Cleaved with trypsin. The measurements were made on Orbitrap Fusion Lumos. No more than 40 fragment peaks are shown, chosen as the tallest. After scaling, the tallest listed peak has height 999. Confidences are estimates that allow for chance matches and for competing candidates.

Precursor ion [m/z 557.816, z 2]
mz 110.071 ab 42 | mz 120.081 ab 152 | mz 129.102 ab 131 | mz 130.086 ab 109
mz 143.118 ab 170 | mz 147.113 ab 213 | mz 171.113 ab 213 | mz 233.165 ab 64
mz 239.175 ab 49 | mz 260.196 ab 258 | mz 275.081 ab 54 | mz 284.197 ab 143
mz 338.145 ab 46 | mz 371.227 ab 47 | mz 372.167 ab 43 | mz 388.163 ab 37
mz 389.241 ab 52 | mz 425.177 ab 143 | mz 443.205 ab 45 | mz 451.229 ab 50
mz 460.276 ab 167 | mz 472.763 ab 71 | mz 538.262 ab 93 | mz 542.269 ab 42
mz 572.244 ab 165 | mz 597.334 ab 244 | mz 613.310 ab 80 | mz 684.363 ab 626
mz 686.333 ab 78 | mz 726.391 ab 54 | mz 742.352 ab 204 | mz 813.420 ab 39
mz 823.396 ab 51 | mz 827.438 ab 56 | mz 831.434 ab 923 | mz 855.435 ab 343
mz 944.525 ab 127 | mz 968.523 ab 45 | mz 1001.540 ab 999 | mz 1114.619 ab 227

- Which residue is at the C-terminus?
  Lysine (K).

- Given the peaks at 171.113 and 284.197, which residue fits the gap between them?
  The spacing of 113.084 matches leucine or isoleucine (L/I), whose residue mass is 113.084.

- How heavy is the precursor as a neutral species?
  1113.617 Da. Working: subtract the proton mass 1.00728 from the m/z, then multiply by 2.

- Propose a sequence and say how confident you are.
  IGLFSHAEIK
Assignment confidence: firm

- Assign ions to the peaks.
  y1 (147.113); y2 (260.196); y3 (389.241); y4 (460.276); y5 (597.334); y6 (684.363); y7 (831.434); y8 (944.525); y8++ (472.763); y9 (1001.540); b2 (171.113); b3 (284.197); b7 (726.391); b8 (855.435); b9 (968.523); y1-H2O (129.102); y1-NH3 (130.086); y3-H2O (371.227); y7-H2O (813.420); a2 (143.118); a8 (827.438); prec (1114.619); int. HAE (338.145); int. FSH (372.167); int. SHAE (425.177); int. FSHA (443.205); int. HAEI (451.229); imm(H) (110.071); imm(F) (120.081)